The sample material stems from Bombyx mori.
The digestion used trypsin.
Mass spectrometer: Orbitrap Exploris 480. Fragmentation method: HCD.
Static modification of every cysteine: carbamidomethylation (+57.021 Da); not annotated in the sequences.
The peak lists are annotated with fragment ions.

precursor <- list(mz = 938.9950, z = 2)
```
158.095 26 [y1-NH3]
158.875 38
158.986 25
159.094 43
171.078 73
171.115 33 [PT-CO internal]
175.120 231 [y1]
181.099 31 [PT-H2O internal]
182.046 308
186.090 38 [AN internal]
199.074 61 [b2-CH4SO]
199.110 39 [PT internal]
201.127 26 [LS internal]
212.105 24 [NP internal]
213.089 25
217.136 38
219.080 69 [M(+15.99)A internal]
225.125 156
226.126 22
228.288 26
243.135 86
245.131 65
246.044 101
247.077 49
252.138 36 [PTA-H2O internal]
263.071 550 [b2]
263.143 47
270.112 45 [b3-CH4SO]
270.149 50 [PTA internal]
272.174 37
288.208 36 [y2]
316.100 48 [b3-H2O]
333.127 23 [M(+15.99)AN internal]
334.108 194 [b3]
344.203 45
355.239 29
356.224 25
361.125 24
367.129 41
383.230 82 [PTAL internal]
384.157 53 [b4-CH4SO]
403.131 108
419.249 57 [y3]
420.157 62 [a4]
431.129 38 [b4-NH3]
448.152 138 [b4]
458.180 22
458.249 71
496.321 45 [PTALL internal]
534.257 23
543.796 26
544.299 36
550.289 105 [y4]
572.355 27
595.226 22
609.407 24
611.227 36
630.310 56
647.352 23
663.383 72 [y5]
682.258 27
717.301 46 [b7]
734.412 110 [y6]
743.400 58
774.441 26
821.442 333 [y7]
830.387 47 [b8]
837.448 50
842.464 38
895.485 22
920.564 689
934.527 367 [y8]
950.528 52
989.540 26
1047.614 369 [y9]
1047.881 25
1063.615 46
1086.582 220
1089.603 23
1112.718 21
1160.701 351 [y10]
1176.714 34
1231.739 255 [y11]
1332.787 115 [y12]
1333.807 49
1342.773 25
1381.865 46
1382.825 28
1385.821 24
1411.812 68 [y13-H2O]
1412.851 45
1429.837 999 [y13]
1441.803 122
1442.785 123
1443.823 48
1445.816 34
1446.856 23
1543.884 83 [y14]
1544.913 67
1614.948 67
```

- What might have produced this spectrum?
  * DM(+15.99)ANPTALLLSAIMMLR [0.99]

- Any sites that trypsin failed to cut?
  None.

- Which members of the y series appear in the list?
  y1, y2, y3, y4, y5, y6, y7, y8, y9, y10, y11, y12, y13 and y14.

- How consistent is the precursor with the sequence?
  m/z calculated: 938.9883. Resulting error: +7.1 ppm.

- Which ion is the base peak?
  Peak m/z 1429.837 -> y13: the last 13 residues (PTALLLSAIMMLR), charge 1+.